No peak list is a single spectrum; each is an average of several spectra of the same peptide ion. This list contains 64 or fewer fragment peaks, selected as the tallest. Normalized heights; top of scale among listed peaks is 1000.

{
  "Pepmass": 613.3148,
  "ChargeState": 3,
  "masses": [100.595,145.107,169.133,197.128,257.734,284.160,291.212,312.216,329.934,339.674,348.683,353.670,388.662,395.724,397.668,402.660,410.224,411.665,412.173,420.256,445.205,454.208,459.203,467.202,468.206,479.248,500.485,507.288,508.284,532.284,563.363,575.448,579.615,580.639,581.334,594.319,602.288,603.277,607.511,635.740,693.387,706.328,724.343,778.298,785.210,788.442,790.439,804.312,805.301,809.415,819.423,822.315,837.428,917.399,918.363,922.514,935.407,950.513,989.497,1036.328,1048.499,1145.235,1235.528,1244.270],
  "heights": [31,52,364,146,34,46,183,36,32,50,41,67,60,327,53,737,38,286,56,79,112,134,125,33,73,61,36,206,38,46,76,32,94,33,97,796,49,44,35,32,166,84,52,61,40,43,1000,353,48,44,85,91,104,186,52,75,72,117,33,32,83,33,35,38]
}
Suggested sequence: [iTRAQ4plex]-QHS[Phospho]SGTLLPVSSEK[iTRAQ4plex] - 80%; else [iTRAQ4plex]-QHSS[Phospho]GTLLPVSSEK[iTRAQ4plex] - 15%
Positional isomers that this scan does not fully resolve.
Protein: Exocyst complex component 1 (Exoc1, Q8R3S6) | Residues: 563-576 | Protein's organism: Mus musculus
Explained peaks for the first candidate:
cleaved tag 145.107
int. PV-CO 169.133
int. PV 197.128
int. PVS 284.160
y1 291.212
y6++ 395.724
b6-H2O++ 402.660
b2 410.224
b6++ 411.665
b6++ M+1 412.173
y2 420.256
b7-H2O++ 459.203
b7++ 468.206
b3-H3PO4 479.248
y3 507.288
y3 M+1 508.284
y4 594.319
y5 693.387
b6-H3PO4 724.343
y6 790.439
b6-H2O 804.312
b6-NH3 805.301
b7-H3PO4 837.428
b7-H2O 917.399
b7 935.407
b8-H3PO4 950.513
b8 1048.499

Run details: Sample: Mus musculus. Fragmentation used: HCD.